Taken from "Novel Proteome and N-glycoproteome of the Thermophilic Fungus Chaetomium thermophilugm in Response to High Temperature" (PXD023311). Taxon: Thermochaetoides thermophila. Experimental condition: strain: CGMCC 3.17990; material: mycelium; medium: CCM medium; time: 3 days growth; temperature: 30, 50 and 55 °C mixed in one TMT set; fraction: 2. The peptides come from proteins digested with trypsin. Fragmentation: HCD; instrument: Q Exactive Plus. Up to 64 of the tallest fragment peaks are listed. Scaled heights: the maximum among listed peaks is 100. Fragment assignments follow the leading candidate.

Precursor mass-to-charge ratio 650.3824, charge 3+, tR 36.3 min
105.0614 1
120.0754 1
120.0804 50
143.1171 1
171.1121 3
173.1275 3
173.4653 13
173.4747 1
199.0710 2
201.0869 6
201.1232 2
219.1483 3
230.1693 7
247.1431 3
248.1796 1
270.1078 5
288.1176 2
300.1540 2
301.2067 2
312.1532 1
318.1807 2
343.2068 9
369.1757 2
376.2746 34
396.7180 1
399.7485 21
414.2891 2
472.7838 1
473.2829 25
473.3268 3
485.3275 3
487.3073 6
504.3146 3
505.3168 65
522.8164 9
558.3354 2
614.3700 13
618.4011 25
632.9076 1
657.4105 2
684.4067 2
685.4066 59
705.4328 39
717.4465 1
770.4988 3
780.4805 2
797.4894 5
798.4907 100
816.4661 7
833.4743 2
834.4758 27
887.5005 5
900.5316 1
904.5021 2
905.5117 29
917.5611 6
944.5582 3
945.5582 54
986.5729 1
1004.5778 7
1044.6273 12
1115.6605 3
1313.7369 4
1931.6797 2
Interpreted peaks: y1 376.2746 | y2 505.3168 | y3 618.4011 | y4 705.4328 | y5 834.4758 | y6 905.5117 | y7 1004.5778 | b1 301.2067 | b2 414.2891 | b3 485.3275 | b4 614.3700 | b5 685.4066 | b6 798.4907 | b7 945.5582 | b8 1044.6273 | b9 1115.6605 | y2-H2O 487.3073 | y5-H2O 816.4661 | y6-H2O 887.5005 | y7-H2O 986.5729 | b6-H2O 780.4805 | b11-H2O 1313.7369 | a5 657.4105 | a6 770.4988 | a7 917.5611 | internal VA-CO 143.1171 | internal VA 171.1121 | internal SL-CO 173.1275 | internal AE 201.0869 | internal SL 201.1232 | internal FV-CO 219.1483 | internal FV 247.1431 | internal AES-H2O 270.1078 | internal AES 288.1176 | internal VAE 300.1540 | internal FVA 318.1807 | imm(F) 120.0804 | whole tag 230.1693
ID: (+229.16)-AIAEALFVAESLEK(+229.16) (99%)
Calculated mass: 1948.1287 Da
Bond coverage: 13 of 13
Source protein: Filamentation protein (CTHT_0025140, G0S5Q9)
Protein's organism: Chaetomium thermophilum
Order not shown by the fragments: none